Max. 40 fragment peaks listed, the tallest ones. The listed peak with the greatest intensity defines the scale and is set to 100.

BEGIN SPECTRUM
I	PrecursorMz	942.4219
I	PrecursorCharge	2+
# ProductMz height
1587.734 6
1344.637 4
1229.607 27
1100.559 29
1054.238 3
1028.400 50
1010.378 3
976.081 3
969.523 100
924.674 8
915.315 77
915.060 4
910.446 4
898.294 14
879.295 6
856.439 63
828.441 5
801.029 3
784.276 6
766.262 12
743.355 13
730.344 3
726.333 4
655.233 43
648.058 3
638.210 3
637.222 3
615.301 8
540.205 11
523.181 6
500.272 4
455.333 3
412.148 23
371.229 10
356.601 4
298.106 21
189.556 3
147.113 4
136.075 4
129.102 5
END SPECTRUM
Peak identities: 147.113: y(1) | 298.106: y(2) | 412.148: y(3) | 540.205: y(4) | 655.233: y(5) | 784.276: y(6) | 915.315: y(7) | 1028.400: y(8) | 371.229: b(3) | 500.272: b(4) | 615.301: b(5) | 743.355: b(6) | 856.439: b(7) | 969.523: b(8) | 1100.559: b(9) | 1229.607: b(10) | 1344.637: b(11) | 129.102: y(1)-H2O | 523.181: y(4)-NH3 | 637.222: y(5)-H2O | 638.210: y(5)-NH3 | 766.262: y(6)-H2O | 898.294: y(7)-NH3 | 726.333: b(6)-NH3 | 828.441: a(7)
Proposed peptides:
1. KLEEDQIIMEDQNC[Trioxidation]K (0.90)
Molecular formula: C75H126N20O32S2
Theoretical neutral mass: 1882.8288 Da
Precursor error: +0.2 ppm
Share of listed intensity explained: 90%
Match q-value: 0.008
From protein: Myosin-9 (Myh9, Q8VDD5)
Species: Mus musculus
Neutral mass: 1882.829 Da

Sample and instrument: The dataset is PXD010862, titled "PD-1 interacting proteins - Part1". Sample organism: Mus musculus. Sample details: material: CD4+ effector T cells; extract: Strep-Tactin affinity purification of PD-1 complexes. Digestion: trypsin. Measurements were performed with Orbitrap Fusion Lumos as the instrument. Fragment m/z values are singly charged equivalents where a charge could be assigned, and as recorded otherwise.